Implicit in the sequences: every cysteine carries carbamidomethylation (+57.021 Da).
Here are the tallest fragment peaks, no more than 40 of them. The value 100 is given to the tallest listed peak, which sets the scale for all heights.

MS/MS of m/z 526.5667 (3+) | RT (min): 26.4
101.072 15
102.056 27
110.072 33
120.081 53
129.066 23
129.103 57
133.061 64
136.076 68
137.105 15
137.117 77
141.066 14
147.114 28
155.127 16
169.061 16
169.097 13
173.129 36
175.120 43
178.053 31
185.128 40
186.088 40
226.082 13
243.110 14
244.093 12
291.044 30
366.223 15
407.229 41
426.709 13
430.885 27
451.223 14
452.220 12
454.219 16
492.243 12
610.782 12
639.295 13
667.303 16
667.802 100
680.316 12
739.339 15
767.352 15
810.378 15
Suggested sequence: DQGGFGDR[Label:13C(6)15N(4)]NEYGSR[Label:13C(6)15N(4)]
Confidence in the match: 80%
Lower-ranked matches: none found
Annotated peaks: 101.072 -> immonium Q; 102.056 -> immonium E; 120.081 -> immonium F; 136.076 -> immonium Y; 185.128 -> y1; 226.082 -> b2-H2O; 243.110 -> QGG internal; 244.093 -> b2; 451.223 -> y7++; 492.243 -> y4; 610.782 -> y10++; 639.295 -> y11++; 667.802 -> y12++

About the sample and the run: The sample: organism: Homo sapiens; hepatitis C virus; strain: Huh7.5; material: cell lysate streptavidin pull-down; extract: biotinylated proteins, streptavidin enrichment, in-gel trypsin digest. Protein digestion was performed with trypsin. MS/MS on Q Exactive, fragmentation by HCD.